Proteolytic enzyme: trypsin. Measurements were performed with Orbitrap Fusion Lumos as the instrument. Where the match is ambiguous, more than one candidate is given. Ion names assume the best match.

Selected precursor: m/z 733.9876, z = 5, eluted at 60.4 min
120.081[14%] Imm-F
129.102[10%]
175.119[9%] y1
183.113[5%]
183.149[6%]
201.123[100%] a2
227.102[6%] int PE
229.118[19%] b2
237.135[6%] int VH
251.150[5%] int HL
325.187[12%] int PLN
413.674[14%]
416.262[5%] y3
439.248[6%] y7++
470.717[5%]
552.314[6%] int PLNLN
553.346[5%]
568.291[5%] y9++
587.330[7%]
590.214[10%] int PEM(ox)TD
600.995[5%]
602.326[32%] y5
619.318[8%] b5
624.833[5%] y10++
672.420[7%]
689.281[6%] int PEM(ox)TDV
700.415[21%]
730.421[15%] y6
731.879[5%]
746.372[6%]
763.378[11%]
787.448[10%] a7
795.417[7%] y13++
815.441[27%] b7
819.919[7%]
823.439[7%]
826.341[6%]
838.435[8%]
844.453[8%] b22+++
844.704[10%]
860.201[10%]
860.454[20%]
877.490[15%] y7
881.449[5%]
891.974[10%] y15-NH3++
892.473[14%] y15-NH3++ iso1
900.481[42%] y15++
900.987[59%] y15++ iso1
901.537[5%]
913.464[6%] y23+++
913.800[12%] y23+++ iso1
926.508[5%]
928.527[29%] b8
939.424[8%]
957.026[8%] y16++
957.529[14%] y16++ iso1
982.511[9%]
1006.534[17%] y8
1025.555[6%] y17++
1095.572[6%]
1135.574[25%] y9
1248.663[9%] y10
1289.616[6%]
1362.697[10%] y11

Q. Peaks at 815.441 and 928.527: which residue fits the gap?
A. A residue mass of 113.084, that of leucine or isoleucine (L/I), matches the observed gap of 113.086.

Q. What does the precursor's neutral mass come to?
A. Applying (m/z − 1.00728) × 5 yields 3664.902 Da.

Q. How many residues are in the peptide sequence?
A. 31 residues in total.

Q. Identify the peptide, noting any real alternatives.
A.
1) DLFSRPVLPEM(ox)TDVHLPLNLNIEEFKGEQLR (0.99)

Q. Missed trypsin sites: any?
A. 1 altogether: after K26.

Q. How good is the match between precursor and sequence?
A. The theoretical value, m/z 733.9857, yields a relative error of +2.5 ppm.